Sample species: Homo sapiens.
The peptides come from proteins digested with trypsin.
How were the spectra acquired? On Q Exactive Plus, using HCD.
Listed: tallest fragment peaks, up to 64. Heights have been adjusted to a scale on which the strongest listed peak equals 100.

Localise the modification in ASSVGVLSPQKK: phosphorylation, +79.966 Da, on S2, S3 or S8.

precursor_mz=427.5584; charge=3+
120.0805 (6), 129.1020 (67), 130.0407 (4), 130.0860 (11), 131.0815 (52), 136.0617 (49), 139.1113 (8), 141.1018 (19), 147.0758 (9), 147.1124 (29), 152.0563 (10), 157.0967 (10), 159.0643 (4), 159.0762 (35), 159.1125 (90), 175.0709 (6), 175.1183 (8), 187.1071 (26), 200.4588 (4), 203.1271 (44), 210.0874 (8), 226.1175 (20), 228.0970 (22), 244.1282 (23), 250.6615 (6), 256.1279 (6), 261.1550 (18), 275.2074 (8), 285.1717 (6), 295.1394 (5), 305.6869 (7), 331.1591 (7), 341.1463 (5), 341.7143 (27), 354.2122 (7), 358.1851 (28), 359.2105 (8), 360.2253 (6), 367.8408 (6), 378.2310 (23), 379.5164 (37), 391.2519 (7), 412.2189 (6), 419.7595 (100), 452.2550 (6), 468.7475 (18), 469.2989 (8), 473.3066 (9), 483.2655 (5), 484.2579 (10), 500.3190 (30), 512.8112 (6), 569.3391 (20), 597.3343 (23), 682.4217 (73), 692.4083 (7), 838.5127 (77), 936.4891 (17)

The signal assigned to y8++ at 468.7475 and y8 at 936.4891 is compatible with S8 and not with S3. The observation of b2 at 159.0762, y8++ at 468.7475 and y8 at 936.4891 is consistent with S8 and inconsistent with S2. The modification sits at S8, so the peptide is ASSVGVLS(ph)PQKK.

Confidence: 99%
Peak annotations: 129.1020 = y1-H2O, 130.0860 = y1-NH3, 131.0815 = a2, 147.0758 = int. SS-CO, 147.1124 = y1, 157.0967 = int. VG, 159.0762 = b2, 159.1125 = int. SV-CO, 175.0709 = int. SS, 187.1071 = int. SV, 226.1175 = int. PQ, 228.0970 = b3-H2O, 244.1282 = int. SVG, 250.6615 = y4++, 275.2074 = y2, 285.1717 = y5-H3PO4++, 331.1591 = int. SSVG, 341.7143 = y6-H3PO4++, 354.2122 = int. PQK, 391.2519 = y7-H3PO4++, 419.7595 = y8-H3PO4++, 468.7475 = y8++, 469.2989 = y9-H3PO4++, 500.3190 = y4, 512.8112 = y10-H3PO4++, 569.3391 = y5-H3PO4, 682.4217 = y6-H3PO4, 838.5127 = y8-H3PO4, 936.4891 = y8